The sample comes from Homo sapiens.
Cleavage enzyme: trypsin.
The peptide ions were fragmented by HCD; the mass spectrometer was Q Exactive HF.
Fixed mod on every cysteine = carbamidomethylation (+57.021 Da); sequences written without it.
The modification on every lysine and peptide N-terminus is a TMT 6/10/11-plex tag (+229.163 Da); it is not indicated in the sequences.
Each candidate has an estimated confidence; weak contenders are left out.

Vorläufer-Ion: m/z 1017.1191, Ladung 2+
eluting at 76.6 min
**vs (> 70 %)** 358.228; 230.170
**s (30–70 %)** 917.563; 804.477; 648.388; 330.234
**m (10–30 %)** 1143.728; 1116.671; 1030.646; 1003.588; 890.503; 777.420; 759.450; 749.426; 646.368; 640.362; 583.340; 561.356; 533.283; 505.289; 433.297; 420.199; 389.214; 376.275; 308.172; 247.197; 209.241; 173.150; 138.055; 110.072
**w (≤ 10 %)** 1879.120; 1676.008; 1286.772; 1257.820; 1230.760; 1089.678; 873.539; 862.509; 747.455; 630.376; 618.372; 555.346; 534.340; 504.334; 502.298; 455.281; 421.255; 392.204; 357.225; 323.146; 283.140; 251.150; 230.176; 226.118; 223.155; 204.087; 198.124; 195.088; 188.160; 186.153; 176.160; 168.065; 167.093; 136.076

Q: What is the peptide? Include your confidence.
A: QPQGHLLLIGVSGAGK
Confidence: 99%
Competing matches: nothing close

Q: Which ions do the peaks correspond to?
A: 110.07 is imm(H), 167.09 is int. GH-CO, 195.09 is int. GH, 198.12 is int. PQ-CO, 223.16 is int. HL-CO, 226.12 is int. PQ, 230.17 is cleaved tag, 251.15 is int. HL, 283.14 is int. PQG, 308.17 is int. GHL, 323.15 is int. QGH, 330.23 is a1+, 358.23 is b1+, 376.28 is y1+, 420.20 is int. PQGH, 421.26 is int. GHLL, 433.30 is y2+, 455.28 is b2+, 504.33 is y3+, 533.28 is int. PQGHL, 555.35 is a3+, 561.36 is y4+, 583.34 is b3+, 630.38 is y5-H2O+, 640.36 is b4+, 646.37 is int. PQGHLL, 648.39 is y5+, 747.46 is y6+, 749.43 is a5+, 777.42 is b5+, 804.48 is y7+, 862.51 is a6+, 890.50 is b6+, 917.56 is y8+, 1003.59 is b7+, 1030.65 is y9+, 1116.67 is b8+, 1143.73 is y10+, 1286.77 is b10+, 1676.01 is y15+

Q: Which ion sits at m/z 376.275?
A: The peak at m/z 376.275 is y1+: the last residue (K), charge 1+.

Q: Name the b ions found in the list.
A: b1, b2, b3, b4, b5, b6, b7, b8 and b10.